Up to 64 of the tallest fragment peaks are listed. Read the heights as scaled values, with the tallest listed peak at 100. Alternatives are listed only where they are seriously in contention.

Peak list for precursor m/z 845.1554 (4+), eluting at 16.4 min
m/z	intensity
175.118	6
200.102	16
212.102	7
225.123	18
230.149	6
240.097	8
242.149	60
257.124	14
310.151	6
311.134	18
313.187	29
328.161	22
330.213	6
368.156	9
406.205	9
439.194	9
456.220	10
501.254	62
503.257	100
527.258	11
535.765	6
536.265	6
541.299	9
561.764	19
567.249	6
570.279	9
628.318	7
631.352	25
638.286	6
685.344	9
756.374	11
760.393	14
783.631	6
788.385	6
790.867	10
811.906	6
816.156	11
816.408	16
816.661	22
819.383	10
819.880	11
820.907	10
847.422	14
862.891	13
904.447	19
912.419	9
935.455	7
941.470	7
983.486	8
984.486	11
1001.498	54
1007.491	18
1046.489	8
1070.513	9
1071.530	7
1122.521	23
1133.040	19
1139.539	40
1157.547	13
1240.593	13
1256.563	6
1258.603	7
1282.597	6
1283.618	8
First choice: IQAQQQATKPSKEVSGPNETSS[+79.9663]PGSEKPSGSR
ID confidence: fairly confident
Formula: C135H226N43O56P
Monoisotopic mass: 3376.5896 Da
Precursor mass error: +0.9 ppm
Intensity explained: 55%
Bond coverage: 10 of 31
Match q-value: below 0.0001
From protein: SRC kinase signaling inhibitor 1 (Srcin1, Q9QWI6)
Location: 1201-1232
Assigned peaks:
175.118	6	y1
200.102	16	internal-QA
212.102	7	internal-PN
225.123	18	b2-NH3
230.149	6	internal-TK
240.097	8	n/a
242.149	60	b2
257.124	14	internal-QQ
310.151	6	n/a
311.134	18	n/a
313.187	29	b3
328.161	22	internal-QAQ
330.213	6	n/a
368.156	9	n/a
406.205	9	y4
439.194	9	n/a
456.220	10	internal-QAQQ
501.254	62	y10²⁺
503.257	100	y5
527.258	11	n/a
535.765	6	y11-H3PO4²⁺
536.265	6	y11-H3PO4²⁺ 13C
541.299	9	internal-PSKEV
561.764	19	n/a
567.249	6	n/a
570.279	9	n/a
628.318	7	n/a
631.352	25	y6
638.286	6	n/a
685.344	9	n/a
756.374	11	n/a
760.393	14	y7
783.631	6	n/a
788.385	6	n/a
790.867	10	n/a
811.906	6	n/a
816.156	11	n/a
816.408	16	n/a
816.661	22	n/a
819.383	10	n/a
819.880	11	n/a
820.907	10	n/a
847.422	14	y8
862.891	13	n/a
904.447	19	y9
912.419	9	n/a
935.455	7	n/a
941.470	7	n/a
983.486	8	y10-H2O
984.486	11	n/a
1001.498	54	y10
1007.491	18	n/a
1046.489	8	n/a
1070.513	9	y11-H3PO4
1071.530	7	n/a
1122.521	23	n/a
1133.040	19	n/a
1139.539	40	n/a
1157.547	13	y12-H3PO4
1240.593	13	n/a
1256.563	6	n/a
1258.603	7	y13-H3PO4
1282.597	6	n/a
1283.618	8	n/a

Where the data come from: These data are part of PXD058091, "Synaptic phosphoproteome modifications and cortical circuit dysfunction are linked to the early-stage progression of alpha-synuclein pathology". Biological source: Mus musculus. Conditions of this sample: strain: C57; material: sensorimotor cortex homogenate; treatment: alpha-synuclein preformed fibrils; time: 3 months post-injection; extract: phosphopeptide enrichment (PolyMAC). Digestion of the proteins employed trypsin. Acquired on Orbitrap Fusion Lumos with HCD.